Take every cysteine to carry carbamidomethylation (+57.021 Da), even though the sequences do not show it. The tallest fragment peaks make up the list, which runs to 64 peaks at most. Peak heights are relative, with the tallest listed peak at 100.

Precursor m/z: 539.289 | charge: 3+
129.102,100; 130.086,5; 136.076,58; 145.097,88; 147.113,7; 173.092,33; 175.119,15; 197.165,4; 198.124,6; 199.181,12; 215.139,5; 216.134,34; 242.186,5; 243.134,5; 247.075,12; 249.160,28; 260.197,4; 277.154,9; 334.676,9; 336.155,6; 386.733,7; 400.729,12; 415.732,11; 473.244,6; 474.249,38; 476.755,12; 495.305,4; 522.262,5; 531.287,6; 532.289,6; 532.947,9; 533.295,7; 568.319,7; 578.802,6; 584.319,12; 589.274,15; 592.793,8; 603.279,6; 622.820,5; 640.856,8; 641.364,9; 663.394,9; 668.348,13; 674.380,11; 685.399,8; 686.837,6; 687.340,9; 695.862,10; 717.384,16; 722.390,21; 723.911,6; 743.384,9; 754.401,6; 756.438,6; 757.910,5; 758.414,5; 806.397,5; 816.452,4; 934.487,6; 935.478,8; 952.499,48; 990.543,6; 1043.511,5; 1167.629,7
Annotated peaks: 147.11 is y1; 260.20 is y2; 568.32 is y5; 754.40 is y6; 952.50 is y8; 476.76 is y8++; 1167.63 is y10; 584.32 is y10++; 640.86 is y11++; 722.39 is y12++; 757.91 is y13++; 173.09 is b2; 336.16 is b3; 129.10 is y1-H2O; 130.09 is y1-NH3; 242.19 is y2-H2O; 934.49 is y8-H2O; 935.48 is y8-NH3; 532.29 is y9-NH3++; 145.10 is a2; 198.12 is int SK-H2O; 216.13 is int SK; 249.16 is int YI-CO; 277.15 is int YI; 136.08 is Imm-Y; 641.36 is y11++ isotope; 758.41 is y13++ isotope
Candidate sequences:
1. TAYISKPTWGNHLK | 99%
Formula: C75H114N20O20; Explained intensity: 62%; Bond coverage: 9 of 13; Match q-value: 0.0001; From protein: Aspartate aminotransferase (NEMVEDRAFT_v1g246662, A7SPW2); Organism: Nematostella vectensis; Neutral mass: 1614.845 Da

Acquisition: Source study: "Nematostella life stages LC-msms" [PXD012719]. Taxonomy: Nematostella vectensis. Digestion of the proteins employed trypsin. Fragmentation by HCD; spectra measured on Q Exactive.